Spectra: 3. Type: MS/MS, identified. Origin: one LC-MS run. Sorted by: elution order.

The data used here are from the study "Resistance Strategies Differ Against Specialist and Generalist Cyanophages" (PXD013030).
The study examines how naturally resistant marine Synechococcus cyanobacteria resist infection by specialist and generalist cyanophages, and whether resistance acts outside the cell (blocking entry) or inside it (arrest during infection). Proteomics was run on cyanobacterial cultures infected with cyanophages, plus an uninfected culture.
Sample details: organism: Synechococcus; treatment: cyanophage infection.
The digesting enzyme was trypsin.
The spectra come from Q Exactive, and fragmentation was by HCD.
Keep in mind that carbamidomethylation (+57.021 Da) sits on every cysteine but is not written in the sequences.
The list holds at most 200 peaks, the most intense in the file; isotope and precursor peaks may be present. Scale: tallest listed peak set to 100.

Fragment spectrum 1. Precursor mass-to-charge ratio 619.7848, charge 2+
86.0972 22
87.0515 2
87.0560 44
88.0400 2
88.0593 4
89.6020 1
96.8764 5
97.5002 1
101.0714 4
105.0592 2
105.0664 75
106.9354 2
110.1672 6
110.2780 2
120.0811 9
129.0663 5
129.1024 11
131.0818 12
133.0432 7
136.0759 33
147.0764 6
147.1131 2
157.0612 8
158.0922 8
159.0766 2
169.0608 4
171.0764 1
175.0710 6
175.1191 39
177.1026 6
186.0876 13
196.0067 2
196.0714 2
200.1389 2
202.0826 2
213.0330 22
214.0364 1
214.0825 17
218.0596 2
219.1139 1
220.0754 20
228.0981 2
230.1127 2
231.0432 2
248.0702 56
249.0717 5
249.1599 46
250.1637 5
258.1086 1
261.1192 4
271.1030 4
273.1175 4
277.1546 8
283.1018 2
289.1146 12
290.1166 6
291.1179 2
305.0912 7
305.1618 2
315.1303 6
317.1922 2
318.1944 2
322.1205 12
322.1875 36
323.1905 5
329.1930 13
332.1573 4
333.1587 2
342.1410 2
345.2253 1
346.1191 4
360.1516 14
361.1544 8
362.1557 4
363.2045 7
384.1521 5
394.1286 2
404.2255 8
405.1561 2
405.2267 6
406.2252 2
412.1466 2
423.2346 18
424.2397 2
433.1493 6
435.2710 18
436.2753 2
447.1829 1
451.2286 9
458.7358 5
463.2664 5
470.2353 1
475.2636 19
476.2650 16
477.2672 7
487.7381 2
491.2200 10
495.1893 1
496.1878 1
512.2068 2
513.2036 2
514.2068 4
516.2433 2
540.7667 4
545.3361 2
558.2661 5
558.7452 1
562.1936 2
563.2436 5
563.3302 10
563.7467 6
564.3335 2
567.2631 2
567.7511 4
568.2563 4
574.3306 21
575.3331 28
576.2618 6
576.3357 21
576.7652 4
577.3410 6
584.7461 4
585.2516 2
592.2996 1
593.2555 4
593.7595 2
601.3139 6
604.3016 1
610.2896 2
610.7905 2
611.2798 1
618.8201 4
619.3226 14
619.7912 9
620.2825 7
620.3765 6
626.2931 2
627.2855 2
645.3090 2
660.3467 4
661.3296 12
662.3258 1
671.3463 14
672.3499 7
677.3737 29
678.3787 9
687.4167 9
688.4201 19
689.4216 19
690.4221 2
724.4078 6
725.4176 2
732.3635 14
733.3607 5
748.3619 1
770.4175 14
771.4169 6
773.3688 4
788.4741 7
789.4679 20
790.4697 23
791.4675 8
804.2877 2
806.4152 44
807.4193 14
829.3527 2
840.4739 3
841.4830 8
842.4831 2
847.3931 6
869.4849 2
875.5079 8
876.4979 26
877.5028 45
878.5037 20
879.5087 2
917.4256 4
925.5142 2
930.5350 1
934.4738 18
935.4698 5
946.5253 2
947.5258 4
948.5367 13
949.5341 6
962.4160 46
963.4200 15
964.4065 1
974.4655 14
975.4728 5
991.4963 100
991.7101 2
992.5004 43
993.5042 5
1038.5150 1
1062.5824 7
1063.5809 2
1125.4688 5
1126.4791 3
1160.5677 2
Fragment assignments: 175.1191: y1+; 322.1875: y2+; 435.2710: y3+; 563.3302: y4+; 677.3737: y5+; 806.4152: y6+; 934.4738: y7+; 991.4963: y8+; 576.2618: y9++; 248.0702: b2+; 305.0912: b3+; 433.1493: b4+; 562.1936: b5+; 804.2877: b7+; 158.0922: y1-NH3+; 305.1618: y2-NH3+; 660.3467: y5-NH3+; 458.7358: y7-H2O++; 974.4655: y8-NH3+; 487.7381: y8-NH3++; 567.2631: y9-H2O++; 567.7511: y9-NH3++; 220.0754: a2+; 405.1561: a4+; 315.1303: int(GQE); 346.1191: int(CGQ); 86.0972: imm. L/I; 87.0560: imm. N; 101.0714: imm. Q; 120.0811: imm. F; 133.0432: imm. C(cam); 88.0593: imm. N M+1; 249.0717: b2+ M+1; 323.1905: y2+ M+1; 436.2753: y3+ M+1; 564.3335: y4+ M+1; 568.2563: y9-NH3++ M+1; 576.7652: y9++ M+1; 678.3787: y5+ M+1; 807.4193: y6+ M+1; 935.4698: y7+ M+1; 975.4728: y8-NH3+ M+1; 992.5004: y8+ M+1; 993.5042: y8+ M+2
Ranked matches: {"SCGQENQIFR": "confident, 99%"}
Calculated monoisotopic mass: 1237.5510 Da | Backbone bonds with an ion: 9 of 9 | Order not shown by the fragments: none

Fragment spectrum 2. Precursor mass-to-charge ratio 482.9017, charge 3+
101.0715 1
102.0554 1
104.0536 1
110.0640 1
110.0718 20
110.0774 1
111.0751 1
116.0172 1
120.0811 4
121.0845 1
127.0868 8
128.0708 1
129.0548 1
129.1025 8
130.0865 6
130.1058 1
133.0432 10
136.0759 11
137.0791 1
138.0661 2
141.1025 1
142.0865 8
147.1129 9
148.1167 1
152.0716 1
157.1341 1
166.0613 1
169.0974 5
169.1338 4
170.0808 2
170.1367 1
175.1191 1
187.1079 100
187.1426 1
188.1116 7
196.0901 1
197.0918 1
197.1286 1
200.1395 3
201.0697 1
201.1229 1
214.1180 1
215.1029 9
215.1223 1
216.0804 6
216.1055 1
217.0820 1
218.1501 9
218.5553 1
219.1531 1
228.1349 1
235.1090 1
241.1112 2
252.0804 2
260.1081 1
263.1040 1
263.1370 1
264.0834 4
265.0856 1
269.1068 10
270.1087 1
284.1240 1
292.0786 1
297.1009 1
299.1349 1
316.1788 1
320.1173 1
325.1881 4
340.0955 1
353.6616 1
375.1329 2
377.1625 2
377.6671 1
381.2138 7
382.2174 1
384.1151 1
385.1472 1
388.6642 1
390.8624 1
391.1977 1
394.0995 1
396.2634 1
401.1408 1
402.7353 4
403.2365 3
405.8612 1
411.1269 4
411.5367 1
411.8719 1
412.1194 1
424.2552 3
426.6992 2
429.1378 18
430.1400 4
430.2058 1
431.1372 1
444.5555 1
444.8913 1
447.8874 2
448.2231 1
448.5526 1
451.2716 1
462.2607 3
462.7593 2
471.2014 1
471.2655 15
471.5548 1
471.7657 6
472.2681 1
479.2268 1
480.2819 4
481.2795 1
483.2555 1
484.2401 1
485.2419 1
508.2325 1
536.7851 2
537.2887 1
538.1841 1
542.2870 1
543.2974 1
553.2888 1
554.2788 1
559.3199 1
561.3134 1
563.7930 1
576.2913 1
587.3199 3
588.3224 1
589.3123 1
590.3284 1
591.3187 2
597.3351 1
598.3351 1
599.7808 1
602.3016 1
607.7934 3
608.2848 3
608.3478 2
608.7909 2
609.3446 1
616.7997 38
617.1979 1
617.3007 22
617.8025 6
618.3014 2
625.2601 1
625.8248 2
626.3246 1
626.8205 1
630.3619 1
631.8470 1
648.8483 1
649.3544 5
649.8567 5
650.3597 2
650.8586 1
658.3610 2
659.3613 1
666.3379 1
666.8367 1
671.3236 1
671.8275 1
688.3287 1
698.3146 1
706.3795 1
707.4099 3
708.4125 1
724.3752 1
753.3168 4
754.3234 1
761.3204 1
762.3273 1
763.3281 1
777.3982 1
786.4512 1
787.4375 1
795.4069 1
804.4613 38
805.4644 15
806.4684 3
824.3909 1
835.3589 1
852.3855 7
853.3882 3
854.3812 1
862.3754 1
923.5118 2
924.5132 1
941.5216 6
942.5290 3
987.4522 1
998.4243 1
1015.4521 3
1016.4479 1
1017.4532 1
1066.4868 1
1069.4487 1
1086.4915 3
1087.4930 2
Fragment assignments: 147.1129: y1+; 218.1501: y2+; 381.2138: y3+; 480.2819: y4+; 707.4099: y6+; 804.4613: y7+; 402.7353: y7++; 941.5216: y8+; 471.2655: y8++; 536.7851: y9++; 616.7997: y10++; 411.5367: y10+++; 666.3379: y11++; 444.5555: y11+++; 215.1029: b2+; 375.1329: b3+; 1066.4868: b9+; 129.1025: y1-H2O+; 130.0865: y1-NH3+; 200.1395: y2-H2O+; 201.1229: y2-NH3+; 591.3187: y5-NH3+; 787.4375: y7-NH3+; 608.2848: y10-NH3++; 197.0918: b2-H2O+; 187.1079: a2+; 169.1338: int(PV-CO); 197.1286: int(PV); 228.1349: int(VQ); 235.1090: int(YA); 241.1112: int(MH-CO); 260.1081: int(VC); 263.1370: int(VY); 264.0834: int(CM-CO); 269.1068: int(MH); 292.0786: int(CM); 325.1881: int(PVQ); 391.1977: int(QVY); 424.2552: int(PVQV); 429.1378: int(CMH); 587.3199: int(PVQVY); 658.3610: int(PVQVYA); 101.0715: imm. Q; 104.0536: imm. M; 110.0718: imm. H; 133.0432: imm. C(cam); 136.0759: imm. Y; 111.0751: imm. H M+1; 130.1058: y1-H2O+ M+1; 137.0791: imm. Y M+1; 148.1167: y1+ M+1; 170.1367: int(PV-CO) M+1; 188.1116: a2+ M+1; 216.1055: b2+ M+1; 219.1531: y2+ M+1; 265.0856: int(CM-CO) M+1; 270.1087: int(MH) M+1; 382.2174: y3+ M+1; 403.2365: y7++ M+1; 430.1400: int(CMH) M+1; 444.8913: y11+++ M+1; 471.7657: y8++ M+1; 472.2681: y8++ M+2; 537.2887: y9++ M+1; 588.3224: int(PVQVY) M+1; 608.7909: y10-NH3++ M+1; 617.3007: y10++ M+1; 617.8025: y10++ M+2; 618.3014: y10++ M+3; 659.3613: int(PVQVYA) M+1; 666.8367: y11++ M+1; 708.4125: y6+ M+1; 805.4644: y7+ M+1; 806.4684: y7+ M+2; 942.5290: y8+ M+1
Ranked matches: {"DVCMHPVQVYAK": "confident, 99%"}
Calculated monoisotopic mass: 1445.6795 Da | Backbone bonds with an ion: 10 of 11 | Order not shown by the fragments: V7-Q8

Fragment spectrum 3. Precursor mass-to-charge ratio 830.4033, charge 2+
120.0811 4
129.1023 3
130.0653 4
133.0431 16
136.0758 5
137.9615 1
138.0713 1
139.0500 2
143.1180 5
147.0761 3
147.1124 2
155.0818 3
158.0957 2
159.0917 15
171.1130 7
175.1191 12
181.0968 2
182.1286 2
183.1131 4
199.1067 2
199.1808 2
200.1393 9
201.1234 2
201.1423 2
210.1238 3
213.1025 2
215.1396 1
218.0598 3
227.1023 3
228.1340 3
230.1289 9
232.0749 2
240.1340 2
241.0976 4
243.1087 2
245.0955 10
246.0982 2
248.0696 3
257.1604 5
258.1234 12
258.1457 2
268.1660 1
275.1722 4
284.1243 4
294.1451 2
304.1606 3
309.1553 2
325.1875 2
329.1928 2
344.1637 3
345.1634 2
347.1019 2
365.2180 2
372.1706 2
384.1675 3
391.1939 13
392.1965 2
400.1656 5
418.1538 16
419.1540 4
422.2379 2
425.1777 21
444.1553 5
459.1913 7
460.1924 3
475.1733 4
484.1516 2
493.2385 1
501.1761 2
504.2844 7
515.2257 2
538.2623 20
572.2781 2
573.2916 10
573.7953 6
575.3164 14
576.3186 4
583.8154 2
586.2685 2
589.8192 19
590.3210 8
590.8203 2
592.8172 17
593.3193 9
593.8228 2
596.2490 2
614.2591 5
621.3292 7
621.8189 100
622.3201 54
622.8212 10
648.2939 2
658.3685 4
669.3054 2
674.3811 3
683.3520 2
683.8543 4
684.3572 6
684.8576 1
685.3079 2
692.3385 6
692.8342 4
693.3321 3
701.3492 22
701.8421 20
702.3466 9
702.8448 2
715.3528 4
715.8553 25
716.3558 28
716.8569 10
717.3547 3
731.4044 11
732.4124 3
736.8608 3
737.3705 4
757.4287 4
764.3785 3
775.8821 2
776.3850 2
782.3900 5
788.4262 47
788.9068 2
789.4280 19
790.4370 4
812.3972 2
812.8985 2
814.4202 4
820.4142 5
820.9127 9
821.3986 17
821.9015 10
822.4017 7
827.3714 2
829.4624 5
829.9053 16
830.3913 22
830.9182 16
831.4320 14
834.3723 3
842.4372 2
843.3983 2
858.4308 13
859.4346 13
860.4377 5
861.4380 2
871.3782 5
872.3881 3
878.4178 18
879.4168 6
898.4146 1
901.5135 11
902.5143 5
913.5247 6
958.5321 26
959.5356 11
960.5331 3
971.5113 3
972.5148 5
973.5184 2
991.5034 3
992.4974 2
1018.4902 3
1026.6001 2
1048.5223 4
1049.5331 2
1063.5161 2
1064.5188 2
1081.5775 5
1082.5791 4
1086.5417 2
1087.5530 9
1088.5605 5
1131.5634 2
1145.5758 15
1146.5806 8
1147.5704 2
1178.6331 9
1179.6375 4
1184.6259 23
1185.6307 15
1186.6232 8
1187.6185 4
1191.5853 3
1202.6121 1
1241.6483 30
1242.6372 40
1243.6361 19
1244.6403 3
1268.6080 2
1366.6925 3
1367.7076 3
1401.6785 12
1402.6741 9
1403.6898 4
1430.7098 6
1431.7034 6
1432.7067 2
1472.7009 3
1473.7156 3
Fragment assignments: 175.1191: y1+; 329.1928: y3+; 821.3986: y7+; 878.4178: y8+; 991.5034: y9+; 1048.5223: y10+; 1145.5758: y11+; 573.2916: y11++; 1242.6372: y12+; 621.8189: y12++; 701.8421: y13++; 171.1130: b2+; 258.1457: b3+; 515.2257: b5+; 669.3054: b7+; 782.3900: b8+; 814.4202: y8-CH4SO+; 1081.5775: y11-CH4SO+; 1178.6331: y12-CH4SO+; 589.8192: y12-CH4SO++; 240.1340: b3-H2O+; 400.1656: b4-H2O+; 764.3785: b8-H2O+; 143.1180: a2+; 228.1340: int(GLG); 268.1660: int(PGL); 325.1875: int(PGLG); 365.2180: int(PPGL); 422.2379: int(PPGLG); 120.0811: imm. F; 133.0431: imm. C(cam); 573.7953: y11++ M+1; 590.3210: y12-CH4SO++ M+1; 590.8203: y12-CH4SO++ M+2; 622.3201: y12++ M+1; 622.8212: y12++ M+2; 702.3466: y13++ M+1; 702.8448: y13++ M+2; 822.4017: y7+ M+1; 879.4168: y8+ M+1; 1049.5331: y10+ M+1; 1082.5791: y11-CH4SO+ M+1; 1146.5806: y11+ M+1; 1179.6375: y12-CH4SO+ M+1; 1243.6361: y12+ M+1; 1244.6403: y12+ M+2
Ranked matches: {"GLSCPPGLGPFTM[Oxidation]GPR": "confident, 99%"}
Calculated monoisotopic mass: 1658.7909 Da | Backbone bonds with an ion: 10 of 15 | Order not shown by the fragments: G1-L2, P10-M13, G14-P15
Likely co-fragmented peptide: WACGPEGLGGVALSER, charge 2, m/z 829.90; its peaks: 258.1234: b2+; 304.1606: y2+; 391.1939: y3+; 418.1538: b3+; 475.1733: b4+; 575.3164: y5+; 674.3811: y6+; 731.4044: y7+; 788.4262: y8+; 871.3782: b8+; 901.5135: y9+; 958.5321: y10+; 1184.6259: y12+; 1241.6483: y13+; 1268.6080: b13+; 1401.6785: y14+